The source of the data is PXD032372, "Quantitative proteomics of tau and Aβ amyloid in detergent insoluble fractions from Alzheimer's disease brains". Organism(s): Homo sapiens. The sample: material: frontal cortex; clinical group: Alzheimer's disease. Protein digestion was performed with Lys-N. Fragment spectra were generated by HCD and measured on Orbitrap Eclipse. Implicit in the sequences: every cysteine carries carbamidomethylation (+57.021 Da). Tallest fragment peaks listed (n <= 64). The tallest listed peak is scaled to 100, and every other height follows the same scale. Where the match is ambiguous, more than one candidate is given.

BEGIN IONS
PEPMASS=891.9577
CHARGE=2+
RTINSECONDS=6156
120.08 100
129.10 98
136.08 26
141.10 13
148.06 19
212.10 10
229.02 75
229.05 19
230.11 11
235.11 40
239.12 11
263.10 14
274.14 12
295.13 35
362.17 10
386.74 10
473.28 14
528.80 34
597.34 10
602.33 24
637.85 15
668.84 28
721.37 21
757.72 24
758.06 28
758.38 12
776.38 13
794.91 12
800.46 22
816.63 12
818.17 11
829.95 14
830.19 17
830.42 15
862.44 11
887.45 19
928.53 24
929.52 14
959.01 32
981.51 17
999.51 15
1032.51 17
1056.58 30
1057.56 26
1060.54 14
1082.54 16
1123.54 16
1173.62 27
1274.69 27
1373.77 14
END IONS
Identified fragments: y1 = 148.06, y2 = 295.13, b7 = 800.46, b8 = 928.53, b9 = 1056.58, b9^2 = 528.80, b10^2 = 602.33, b11 = 1274.69, b11^2 = 637.85, b12 = 1373.77, internal VDF = 362.17, immonium F = 120.08
Candidate peptides:
- KALLQM[Oxidation]VQQFAVDFE: 0.99
Modifications: oxidation on M6 | Calculated mass: 1781.9022 Da | Explained intensity: 31%